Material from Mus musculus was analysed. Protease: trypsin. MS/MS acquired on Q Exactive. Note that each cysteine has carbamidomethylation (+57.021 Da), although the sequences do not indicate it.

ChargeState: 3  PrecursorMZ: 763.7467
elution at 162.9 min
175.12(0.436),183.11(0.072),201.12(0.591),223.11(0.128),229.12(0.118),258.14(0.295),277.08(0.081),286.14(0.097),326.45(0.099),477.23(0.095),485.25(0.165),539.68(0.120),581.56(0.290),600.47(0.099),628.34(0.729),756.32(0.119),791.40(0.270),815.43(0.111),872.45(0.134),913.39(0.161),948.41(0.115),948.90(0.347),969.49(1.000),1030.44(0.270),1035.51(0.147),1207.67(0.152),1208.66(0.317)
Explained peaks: 175.12 -> y1 | 477.23 -> y4 | 815.43 -> y8 | 872.45 -> y9 | 969.49 -> y10 | 485.25 -> y10^2 | 1207.67 -> b12
Suggested sequence: VGGRPAWLGLAELPGPGALACAR
Probability: 90%
PTMs: only the fixed ones; Chemical formula: C102H165N31O27S; Precursor mass error: -1.3 ppm; Explained intensity: 32%; Bond coverage: 6 of 22; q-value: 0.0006; Measured neutral mass: 2288.218 Da; Order not shown by the fragments: V1-E12, P16-L19, A20-A22